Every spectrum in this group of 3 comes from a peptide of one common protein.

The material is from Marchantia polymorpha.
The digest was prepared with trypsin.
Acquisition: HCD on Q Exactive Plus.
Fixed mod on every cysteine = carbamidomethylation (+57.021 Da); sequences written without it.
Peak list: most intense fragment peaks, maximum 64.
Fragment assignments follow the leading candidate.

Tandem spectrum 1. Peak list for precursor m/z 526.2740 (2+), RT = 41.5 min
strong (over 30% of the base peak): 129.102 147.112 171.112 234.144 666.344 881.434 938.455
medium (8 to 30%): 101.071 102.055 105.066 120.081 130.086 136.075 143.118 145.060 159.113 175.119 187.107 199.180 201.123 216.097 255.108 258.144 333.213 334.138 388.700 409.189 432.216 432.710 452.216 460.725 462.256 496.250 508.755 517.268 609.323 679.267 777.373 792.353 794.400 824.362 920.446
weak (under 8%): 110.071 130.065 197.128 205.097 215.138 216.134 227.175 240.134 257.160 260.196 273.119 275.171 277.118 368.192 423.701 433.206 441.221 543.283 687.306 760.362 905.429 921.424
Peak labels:
| m/z | ion |
|---|---|
| 147.11 | y1 |
| 234.14 | y2 |
| 333.21 | y3 |
| 462.26 | y4 |
| 609.32 | y5 |
| 666.34 | y6 |
| 794.40 | y7 |
| 881.43 | y8 |
| 441.22 | y8^2 |
| 938.46 | y9 |
| 171.11 | b2 |
| 258.14 | b3 |
| 905.43 | b9 |
| 129.10 | y1-18 |
| 130.09 | y1-17 |
| 216.13 | y2-18 |
| 777.37 | y7-17 |
| 388.70 | y7-18^2 |
| 432.22 | y8-18^2 |
| 432.71 | y8-17^2 |
| 920.45 | y9-18 |
| 921.42 | y9-17 |
| 460.73 | y9-18^2 |
| 240.13 | b3-18 |
| 368.19 | b4-18 |
| 143.12 | a2 |
| 517.27 | precursor-18^2 |
| 145.06 | int GS |
| 159.11 | int VS-28 |
| 187.11 | int VS |
| 205.10 | int GF |
| 216.10 | int SQ |
| 255.11 | int GSQ-18 |
| 273.12 | int GSQ |
| 277.12 | int FE |
| 334.14 | int GFE |
| 433.21 | int GFEV |
| 101.07 | Imm-Q |
| 102.06 | Imm-E |
| 120.08 | Imm-F |
Proposed peptide: LGSQGFEVSK 0.99

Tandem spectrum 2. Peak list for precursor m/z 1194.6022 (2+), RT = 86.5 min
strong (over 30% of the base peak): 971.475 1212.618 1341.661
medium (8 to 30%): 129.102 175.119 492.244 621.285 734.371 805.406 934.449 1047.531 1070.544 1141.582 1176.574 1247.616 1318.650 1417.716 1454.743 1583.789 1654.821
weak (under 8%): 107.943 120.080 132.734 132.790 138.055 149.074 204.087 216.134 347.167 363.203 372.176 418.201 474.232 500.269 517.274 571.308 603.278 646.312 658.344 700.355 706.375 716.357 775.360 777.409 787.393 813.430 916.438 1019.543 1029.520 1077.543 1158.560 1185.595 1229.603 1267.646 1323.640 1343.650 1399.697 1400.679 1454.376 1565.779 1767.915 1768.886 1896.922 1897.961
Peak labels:
| m/z | ion |
|---|---|
| 175.12 | y1 |
| 347.17 | y3 |
| 418.20 | y4 |
| 517.27 | y5 |
| 646.31 | y6 |
| 775.36 | y7 |
| 971.48 | y9 |
| 1070.54 | y10 |
| 1141.58 | y11 |
| 1212.62 | y12 |
| 1341.66 | y13 |
| 1454.74 | y14 |
| 1583.79 | y15 |
| 1654.82 | y16 |
| 1767.92 | y17 |
| 1077.54 | y20^2 |
| 363.20 | b3 |
| 492.24 | b4 |
| 621.29 | b5 |
| 734.37 | b6 |
| 805.41 | b7 |
| 934.45 | b8 |
| 1047.53 | b9 |
| 1176.57 | b10 |
| 1247.62 | b11 |
| 1318.65 | b12 |
| 1417.72 | b13 |
| 1323.64 | y13-18 |
| 1565.78 | y15-18 |
| 474.23 | b4-18 |
| 603.28 | b5-18 |
| 716.36 | b6-18 |
| 787.39 | b7-18 |
| 916.44 | b8-18 |
| 1029.52 | b9-18 |
| 1158.56 | b10-18 |
| 1229.60 | b11-18 |
| 1399.70 | b13-18 |
| 1400.68 | b13-17 |
| 700.36 | b13-18^2 |
| 706.38 | a6 |
| 777.41 | a7 |
| 1019.54 | a9 |
| 1185.60 | precursor-18^2 |
| 216.13 | int SK |
| 372.18 | int EEL |
| 500.27 | int KEEL |
| 120.08 | Imm-F |
Proposed peptide: FSKEELAEIEAAVPVEEVAGDR 0.99

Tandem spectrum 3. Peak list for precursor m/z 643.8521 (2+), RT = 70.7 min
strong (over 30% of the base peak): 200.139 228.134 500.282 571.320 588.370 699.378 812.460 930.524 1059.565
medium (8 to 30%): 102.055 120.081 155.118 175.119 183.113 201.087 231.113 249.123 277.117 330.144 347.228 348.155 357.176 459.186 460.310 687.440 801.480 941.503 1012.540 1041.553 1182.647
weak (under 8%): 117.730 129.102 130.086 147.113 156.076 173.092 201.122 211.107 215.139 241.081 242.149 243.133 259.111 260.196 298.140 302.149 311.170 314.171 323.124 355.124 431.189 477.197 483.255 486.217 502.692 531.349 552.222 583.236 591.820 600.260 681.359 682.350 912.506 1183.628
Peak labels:
| m/z | ion |
|---|---|
| 147.11 | y1 |
| 260.20 | y2 |
| 347.23 | y3 |
| 460.31 | y4 |
| 531.35 | y5 |
| 588.37 | y6 |
| 687.44 | y7 |
| 801.48 | y8 |
| 930.52 | y9 |
| 1059.57 | y10 |
| 228.13 | b2 |
| 357.18 | b3 |
| 486.22 | b4 |
| 600.26 | b5 |
| 129.10 | y1-18 |
| 130.09 | y1-17 |
| 912.51 | y9-18 |
| 1041.55 | y10-18 |
| 211.11 | b2-17 |
| 583.24 | b5-17 |
| 200.14 | a2 |
| 183.11 | int LS-18 |
| 201.12 | int LS |
| 215.14 | int LE-28 |
| 242.15 | int GAL |
| 243.13 | int LE |
| 102.06 | Imm-E |
Proposed peptide: NLEENVGALSIK 0.99
Likely co-fragmented peptide: EFAELQAPIDR/2 at m/z 644.83, with y1 175.12, b2 277.12, b3 348.16, b4 477.20, y4 500.28, y5 571.32, y6 699.38, y7 812.46, y8 941.50, y9 1012.54

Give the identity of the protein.
NADP-dependent oxidoreductase domain-containing protein (AXG93_4905s1160, A0A176VKX2).

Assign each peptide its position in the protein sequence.
LGSQGFEVSK (13-22), NLEENVGALSIK (291-302), FSKEELAEIEAAVPVEEVAGDR (303-324).

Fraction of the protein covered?
They account for 44 of the protein's 347 residues (13%).